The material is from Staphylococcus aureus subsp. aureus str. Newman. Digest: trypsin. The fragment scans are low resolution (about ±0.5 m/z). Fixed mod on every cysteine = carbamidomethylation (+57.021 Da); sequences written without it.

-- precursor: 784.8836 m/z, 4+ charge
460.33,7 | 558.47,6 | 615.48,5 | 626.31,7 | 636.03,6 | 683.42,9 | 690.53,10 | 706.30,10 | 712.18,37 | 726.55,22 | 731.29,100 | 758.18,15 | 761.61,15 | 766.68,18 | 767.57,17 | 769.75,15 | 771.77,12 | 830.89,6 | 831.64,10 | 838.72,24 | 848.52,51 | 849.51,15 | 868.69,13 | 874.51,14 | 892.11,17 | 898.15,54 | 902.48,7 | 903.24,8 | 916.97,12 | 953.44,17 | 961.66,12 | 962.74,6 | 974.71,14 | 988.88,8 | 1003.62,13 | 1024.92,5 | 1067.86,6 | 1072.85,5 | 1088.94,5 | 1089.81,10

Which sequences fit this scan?
TDTKAENAGDGTATKVDKEDQISATEAIEK
Confidence in the match: high

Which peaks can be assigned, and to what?
460.33 [y4] | 636.03 [y17³⁺] | 690.53 [y6] | 712.18 [y20³⁺] | 731.29 [b15²⁺] | 761.61 [y7] | 769.75 [y22³⁺] | 838.72 [y15²⁺ or b17²⁺] | 848.52 [y8] | 849.51 [y8 M+1] | 874.51 [y25³⁺] | 898.15 [y26³⁺] | 916.97 [b27³⁺] | 953.44 [y17²⁺] | 961.66 [y9] | 962.74 [y9 M+1] | 988.88 [y18²⁺] | 1003.62 [b10] | 1024.92 [b20²⁺] | 1067.86 [y20²⁺] | 1088.94 [b21²⁺] | 1089.81 [y10]

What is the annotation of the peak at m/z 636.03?
Peak at m/z 636.03, assigned y17³⁺: the last 17 residues (TKVDKEDQISATEAIEK), charge 3+.

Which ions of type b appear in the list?
b10, b15, b20, b21 and b27.

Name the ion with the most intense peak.
The peak at m/z 731.29 is the ion b15²⁺, which here means the first 15 residues (TDTKAENAGDGTATK), charge 2+.